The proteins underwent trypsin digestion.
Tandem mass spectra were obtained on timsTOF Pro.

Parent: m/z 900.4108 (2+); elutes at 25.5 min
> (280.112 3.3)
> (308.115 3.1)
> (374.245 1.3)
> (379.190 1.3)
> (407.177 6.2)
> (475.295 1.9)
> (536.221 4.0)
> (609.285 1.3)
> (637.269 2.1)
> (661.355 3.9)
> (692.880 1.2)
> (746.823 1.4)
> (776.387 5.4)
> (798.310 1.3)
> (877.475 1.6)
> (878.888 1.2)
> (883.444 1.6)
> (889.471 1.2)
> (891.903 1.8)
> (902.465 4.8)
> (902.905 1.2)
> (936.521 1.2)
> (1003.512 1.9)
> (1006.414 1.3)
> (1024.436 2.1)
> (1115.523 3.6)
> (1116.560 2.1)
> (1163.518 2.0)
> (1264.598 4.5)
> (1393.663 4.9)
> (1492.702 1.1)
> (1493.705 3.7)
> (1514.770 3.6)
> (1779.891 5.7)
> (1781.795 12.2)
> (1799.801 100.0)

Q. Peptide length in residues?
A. The peptide has 15 residues.

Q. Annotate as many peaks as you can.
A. y3 +NLK (374.245); y4 +T (475.295); y6 +GE (661.355); y7 +D (776.387); y8 +L (889.471); y9 +N (1003.512); y11 +TC[Carbamidomethyl] (1264.598); y13 +VE (1492.702); b3 +C[Carbamidomethyl]FV (407.177); b4 +E (536.221); b5 +T (637.269); b8 +C[Carbamidomethyl]NL (1024.436); b8-H2O (1006.414); a2 (280.112); a3 (379.190); p-NH3 2+ (891.903); p (1799.801)

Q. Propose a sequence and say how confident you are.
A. C[Carbamidomethyl]FVETC[Carbamidomethyl]NLDGETNLK
Reliability: 99%
Also possible: none

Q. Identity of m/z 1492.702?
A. m/z 1492.702 is labelled y13, which refers to the last 13 residues (VETCNLDGETNLK), charge 1+.